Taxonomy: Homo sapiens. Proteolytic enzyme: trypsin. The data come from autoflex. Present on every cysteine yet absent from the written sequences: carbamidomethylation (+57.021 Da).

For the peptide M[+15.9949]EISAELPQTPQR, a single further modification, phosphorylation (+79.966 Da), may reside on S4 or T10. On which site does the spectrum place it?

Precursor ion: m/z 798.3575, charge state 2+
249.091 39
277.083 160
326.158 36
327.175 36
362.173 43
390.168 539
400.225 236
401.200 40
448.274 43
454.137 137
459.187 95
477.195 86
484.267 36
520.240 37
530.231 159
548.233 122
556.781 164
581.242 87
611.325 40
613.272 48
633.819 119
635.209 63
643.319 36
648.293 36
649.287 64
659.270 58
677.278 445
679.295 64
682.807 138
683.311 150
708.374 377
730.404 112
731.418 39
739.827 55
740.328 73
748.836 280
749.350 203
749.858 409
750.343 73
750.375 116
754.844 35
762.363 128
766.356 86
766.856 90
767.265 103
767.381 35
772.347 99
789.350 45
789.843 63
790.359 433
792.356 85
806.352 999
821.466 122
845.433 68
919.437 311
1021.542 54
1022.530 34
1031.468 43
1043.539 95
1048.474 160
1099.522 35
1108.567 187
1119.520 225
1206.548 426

Localization to T10 is in line with b6 at 677.278, b7 at 790.359 and y6 at 806.352; localization to S4 is not. The site is T10, and the peptide is written M[+15.9949]EISAELPQT[+79.9663]PQR.

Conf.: near certain, 99%
Matched peaks: 400.225 = y3 | 581.242 = y4 | 806.352 = y6 | 919.437 = y7 | 1048.474 = y8 | 1119.520 = y9 | 1206.548 = y10 | 277.083 = b2 | 390.168 = b3 | 477.195 = b4 | 548.233 = b5 | 677.278 = b6 | 790.359 = b7 | 611.325 = y5-H3PO4 | 708.374 = y6-H3PO4 | 821.466 = y7-H3PO4 | 1031.468 = y8-NH3 | 1021.542 = y9-H3PO4 | 1108.567 = y10-H3PO4 | 459.187 = b4-H2O | 530.231 = b5-H2O | 659.270 = b6-H2O | 772.347 = b7-H2O | 249.091 = a2 | 362.173 = a3 | 520.240 = a5 | 649.287 = a6 | 762.363 = a7 | 766.356 = p-CH4SO++ | 789.350 = p-H2O++ | 789.843 = p-NH3++ | 401.200 = internal-EISA | 766.856 = p-CH4SO++ isotope